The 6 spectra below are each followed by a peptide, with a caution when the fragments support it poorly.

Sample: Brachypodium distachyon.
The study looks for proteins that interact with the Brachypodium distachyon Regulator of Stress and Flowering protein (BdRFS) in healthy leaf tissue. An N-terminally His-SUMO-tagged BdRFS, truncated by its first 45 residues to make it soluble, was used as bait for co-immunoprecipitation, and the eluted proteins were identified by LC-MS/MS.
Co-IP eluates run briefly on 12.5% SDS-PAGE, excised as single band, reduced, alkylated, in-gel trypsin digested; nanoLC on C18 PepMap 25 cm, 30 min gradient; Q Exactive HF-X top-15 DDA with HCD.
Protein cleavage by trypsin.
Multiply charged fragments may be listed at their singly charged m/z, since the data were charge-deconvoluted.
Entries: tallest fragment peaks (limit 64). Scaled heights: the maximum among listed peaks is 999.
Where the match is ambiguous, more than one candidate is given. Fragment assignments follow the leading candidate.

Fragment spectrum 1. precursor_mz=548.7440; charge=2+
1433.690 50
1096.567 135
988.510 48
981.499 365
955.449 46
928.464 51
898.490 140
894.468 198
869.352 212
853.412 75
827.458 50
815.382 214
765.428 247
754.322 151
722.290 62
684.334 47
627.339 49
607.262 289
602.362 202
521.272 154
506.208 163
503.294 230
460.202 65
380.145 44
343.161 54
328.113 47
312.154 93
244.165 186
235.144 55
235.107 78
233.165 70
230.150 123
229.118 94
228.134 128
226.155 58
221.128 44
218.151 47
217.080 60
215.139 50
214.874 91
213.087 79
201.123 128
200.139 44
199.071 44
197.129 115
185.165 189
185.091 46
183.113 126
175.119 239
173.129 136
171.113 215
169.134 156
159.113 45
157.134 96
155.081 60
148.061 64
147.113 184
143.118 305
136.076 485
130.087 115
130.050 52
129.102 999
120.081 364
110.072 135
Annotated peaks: F immonium (120.081) | y1-H2O (130.050) | y1 (148.061) | a3 (200.139) | b3 (228.134) | b4 (343.161) | y4 (506.208) | y5 (607.262) | y6 (754.322) | y7 (869.352)
Proposed peptide: GGLDFTKDDE
Confidence: very high, 99%
Alternative assignments: n/a
Calculated monoisotopic mass: 1095.4720 Da
Share of listed intensity explained: 17%
Cleavages seen: 5 of 9
Observed mass: 1095.473 Da

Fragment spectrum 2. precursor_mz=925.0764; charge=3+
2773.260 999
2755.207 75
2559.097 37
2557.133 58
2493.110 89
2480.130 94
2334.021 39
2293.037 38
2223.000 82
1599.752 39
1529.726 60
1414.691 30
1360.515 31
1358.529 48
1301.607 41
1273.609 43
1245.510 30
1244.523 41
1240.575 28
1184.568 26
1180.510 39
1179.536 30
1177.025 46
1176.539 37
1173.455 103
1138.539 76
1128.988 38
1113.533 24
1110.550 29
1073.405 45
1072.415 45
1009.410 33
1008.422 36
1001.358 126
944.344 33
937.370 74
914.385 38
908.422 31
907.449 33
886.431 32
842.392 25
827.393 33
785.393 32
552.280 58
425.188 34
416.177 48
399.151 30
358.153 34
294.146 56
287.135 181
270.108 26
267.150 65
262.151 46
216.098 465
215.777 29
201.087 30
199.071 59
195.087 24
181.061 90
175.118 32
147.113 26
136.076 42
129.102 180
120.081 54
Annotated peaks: y1-H2O (129.102) | Y immonium (136.076) | y1 (147.113) | b2-NH3 (199.071) | b2 (216.098) | b3-NH3 (270.108) | b3 (287.135) | y2 (294.146) | b4-NH3 (399.151) | b4 (416.177) | y3 (425.188) | b16-NH3 2+ (842.392) | b17 2+ (886.431) | y8-CH4SO (937.370) | y7 (944.344) | y8 (1001.358) | y9 (1072.415) | a11 (1110.550) | b11 (1138.539) | y10 (1173.455) | a12 (1273.609) | b12 (1301.607) | y12 (1358.529) | b13 (1414.691) | b15 (1599.752) | y21-CH4SO (2293.037) | y23 (2557.133)
Proposed peptide: SQAETGEIKGHYLNATAGTC[Carbamidomethyl]EEMM[Oxidation]K picked at isotope +1
Confidence: moderate, 70%
Alternative assignments: SQAETGEIKGHYLN[Deamidated]ATAGTC[Carbamidomethyl]EEMM[Oxidation]K [very low, 15%]
A deamidated peptide is hard to tell from a heavier isotope of the unmodified one.
Observed mass: 2772.207 Da (M+1 peak)

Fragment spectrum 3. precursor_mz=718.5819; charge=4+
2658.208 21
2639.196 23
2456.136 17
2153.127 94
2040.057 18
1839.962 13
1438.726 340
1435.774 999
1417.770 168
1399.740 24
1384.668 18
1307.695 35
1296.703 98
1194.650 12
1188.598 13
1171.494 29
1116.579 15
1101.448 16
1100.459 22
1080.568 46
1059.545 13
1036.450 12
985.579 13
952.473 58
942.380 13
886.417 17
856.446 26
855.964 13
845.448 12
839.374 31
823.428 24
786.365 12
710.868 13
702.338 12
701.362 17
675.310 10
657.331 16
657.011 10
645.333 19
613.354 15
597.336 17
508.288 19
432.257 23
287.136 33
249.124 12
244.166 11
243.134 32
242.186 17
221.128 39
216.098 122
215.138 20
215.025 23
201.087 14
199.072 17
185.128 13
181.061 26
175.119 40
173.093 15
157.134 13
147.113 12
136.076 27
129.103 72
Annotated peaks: Y immonium (136.076) | y1 (175.119) | b2-NH3 (199.072) | b2 (216.098) | b3 (287.136) | y6 (839.374) | y7 (942.380) | y9-CH4SO (1036.450) | y9 (1100.459) | y10 (1171.494) | y22 (2456.136) | y24-NH3 (2639.196)
Proposed peptide: SQAETGEIKGHYLNATAGTCEEM[Oxidation]MKR
Confidence: low, 50%
Alternative assignments: SQAETGEIKGHYLNATAGTCEEMM[Oxidation]KR [low, 40%]
The site of the modification is ambiguous.
Observed mass: 2870.298 Da

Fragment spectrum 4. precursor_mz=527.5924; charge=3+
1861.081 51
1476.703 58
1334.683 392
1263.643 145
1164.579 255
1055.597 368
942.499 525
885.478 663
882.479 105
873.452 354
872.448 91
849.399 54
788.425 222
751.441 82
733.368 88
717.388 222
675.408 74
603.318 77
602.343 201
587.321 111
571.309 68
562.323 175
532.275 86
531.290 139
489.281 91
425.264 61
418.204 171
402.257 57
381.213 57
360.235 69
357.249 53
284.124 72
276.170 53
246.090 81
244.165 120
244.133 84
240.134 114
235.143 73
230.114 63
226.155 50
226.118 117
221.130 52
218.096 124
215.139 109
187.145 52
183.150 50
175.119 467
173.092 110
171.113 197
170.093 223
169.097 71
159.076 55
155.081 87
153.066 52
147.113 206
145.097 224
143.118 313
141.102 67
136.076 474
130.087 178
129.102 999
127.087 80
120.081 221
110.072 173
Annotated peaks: F immonium (120.081) | y1 (175.119) | a2 (218.096) | b2 (246.090) | y3 (402.257) | y9 2+ (532.275) | y13 2+ (733.368) | y10 (1164.579) | y11 (1263.643) | y12 (1334.683)
Proposed peptide: NMAVTQFEAADARR picked at isotope +1
Confidence: high, 85%
Alternative assignments: something else [very low, 15%]
Calculated monoisotopic mass: 1578.7573 Da
Share of listed intensity explained: 18%
Cleavages seen: 7 of 13
Protein's organism: Brachypodium distachyon
Observed mass: 1579.755 Da (M+1 peak)

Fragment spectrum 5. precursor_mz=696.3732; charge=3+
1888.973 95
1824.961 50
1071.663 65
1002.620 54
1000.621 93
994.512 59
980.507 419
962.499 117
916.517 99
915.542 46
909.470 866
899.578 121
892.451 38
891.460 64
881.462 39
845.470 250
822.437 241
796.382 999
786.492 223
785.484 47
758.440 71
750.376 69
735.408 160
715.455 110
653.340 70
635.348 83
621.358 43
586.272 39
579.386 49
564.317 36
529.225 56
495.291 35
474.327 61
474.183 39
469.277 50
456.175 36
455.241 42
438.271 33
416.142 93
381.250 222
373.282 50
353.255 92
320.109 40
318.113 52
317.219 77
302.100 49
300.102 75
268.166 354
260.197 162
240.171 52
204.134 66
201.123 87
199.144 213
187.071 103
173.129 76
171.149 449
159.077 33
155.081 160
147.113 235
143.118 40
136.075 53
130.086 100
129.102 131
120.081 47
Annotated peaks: y1-H2O (129.102) | y1-NH3 (130.086) | y1 (147.113) | internal-PG (155.081) | internal-AS (159.077) | a2 (171.149) | internal-S[Formyl]A (187.071) | b2 (199.144) | y2 (260.197) | internal-PGL (268.166) | internal-S[Formyl]AD (302.100) | y3 (373.282) | internal-PGLL (381.250) | internal-PGLLG (438.271) | y8 2+ (455.241) | y4 (474.327) | internal-PGLLGG (495.291) | b6 (579.386) | y5 (621.358) | y6 (735.408) | y7-CH4SO (758.440) | y7 (822.437) | y8-CH4SO (845.470) | y8-H2O (891.460) | y8-NH3 (892.451) | y8 (909.470) | y9-H2O (962.499) | y9 (980.507) | b11 (994.512) | y19-CH4SO (1824.961) | y19 (1888.973)
Proposed peptide: VVPGLLGGS[Formyl]ADLASSNM[Oxidation]TLLK
Confidence: moderate, 80%
Alternative assignments: something else [very low, 20%]
Observed mass: 2086.098 Da

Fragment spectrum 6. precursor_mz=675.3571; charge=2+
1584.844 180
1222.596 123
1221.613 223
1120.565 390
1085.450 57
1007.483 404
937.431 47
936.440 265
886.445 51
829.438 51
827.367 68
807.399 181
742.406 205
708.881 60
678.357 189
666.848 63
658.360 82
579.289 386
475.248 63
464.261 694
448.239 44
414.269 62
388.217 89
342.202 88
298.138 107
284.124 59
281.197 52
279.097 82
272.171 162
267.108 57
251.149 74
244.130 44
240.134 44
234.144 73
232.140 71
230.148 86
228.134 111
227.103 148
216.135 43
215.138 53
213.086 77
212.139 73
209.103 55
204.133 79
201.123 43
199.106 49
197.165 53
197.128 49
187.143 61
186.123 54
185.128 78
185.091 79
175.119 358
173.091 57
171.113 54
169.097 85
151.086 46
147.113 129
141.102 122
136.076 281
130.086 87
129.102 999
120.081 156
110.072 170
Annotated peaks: F immonium (120.081) | y1 (175.119) | internal-LA (185.128) | internal-TL-CO (187.143) | internal-TL-H2O (197.128) | b2-H2O (212.139) | internal-TL (215.138) | b2 (230.148) | b4 (414.269) | y4 (464.261) | y5 (579.289) | parent-NH3 2+ (666.848) | y6 (678.357) | y7 (807.399) | b8 (886.445) | y8 (936.440) | y9 (1007.483) | y10 (1120.565) | y11 (1221.613)
Proposed peptide: KTLAEEVN[Deamidated]AAFR
Confidence: very high, 99%
Alternative assignments: n/a
Calculated monoisotopic mass: 1348.6987 Da
Share of listed intensity explained: 44%
Cleavages seen: 9 of 11
Protein's organism: Brachypodium distachyon
Observed mass: 1348.700 Da